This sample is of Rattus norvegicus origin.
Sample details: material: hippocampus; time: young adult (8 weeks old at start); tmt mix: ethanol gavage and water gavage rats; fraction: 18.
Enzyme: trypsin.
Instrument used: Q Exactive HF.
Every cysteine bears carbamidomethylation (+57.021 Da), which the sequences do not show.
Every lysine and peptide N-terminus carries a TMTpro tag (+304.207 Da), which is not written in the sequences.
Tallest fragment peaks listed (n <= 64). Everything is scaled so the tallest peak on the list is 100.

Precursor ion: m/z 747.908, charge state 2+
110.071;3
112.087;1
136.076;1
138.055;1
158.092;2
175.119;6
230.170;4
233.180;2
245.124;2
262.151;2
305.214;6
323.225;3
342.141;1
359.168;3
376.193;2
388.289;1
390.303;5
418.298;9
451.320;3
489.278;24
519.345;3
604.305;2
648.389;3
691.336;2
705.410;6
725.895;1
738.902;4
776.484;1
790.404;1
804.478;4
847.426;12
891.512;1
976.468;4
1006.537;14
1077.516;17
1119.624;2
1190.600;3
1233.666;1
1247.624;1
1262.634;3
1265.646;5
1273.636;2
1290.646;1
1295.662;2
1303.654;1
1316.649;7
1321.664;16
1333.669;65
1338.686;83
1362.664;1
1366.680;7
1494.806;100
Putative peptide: ITEGVSDINSR (99%)
PTMs: only the fixed ones | Molecular formula: C56[13C]7H108N16[15N]2O23 | Explained intensity: 52% | Bond coverage: 10 of 10 | Source protein: UEV and lactate/malate dehyrogenase domains (Uevld, A0A8I6ALM7) | Taxon: Rattus norvegicus | Observed mass: 1493.801 Da | Residues the ladder does not order: none
Peak identities: 1494.81 p, 489.28 y4, 1077.52 y10, 1006.54 b7, 847.43 y8, 418.30 b1, 305.21 cleaved tag, 175.12 y1, 705.41 b4, 390.30 a1, 738.90 p-H2O++, 804.48 b5, 976.47 y9, 648.39 b3, 519.35 b2, 359.17 y3-NH3, 691.34 y6, 262.15 y2, 1119.62 b8, 158.09 y1-NH3, 376.19 y3, 604.31 y5, 245.12 y2-NH3, 776.48 a5, 891.51 b6, 112.09 imm. R-NH3, 790.40 y7, 1233.67 b9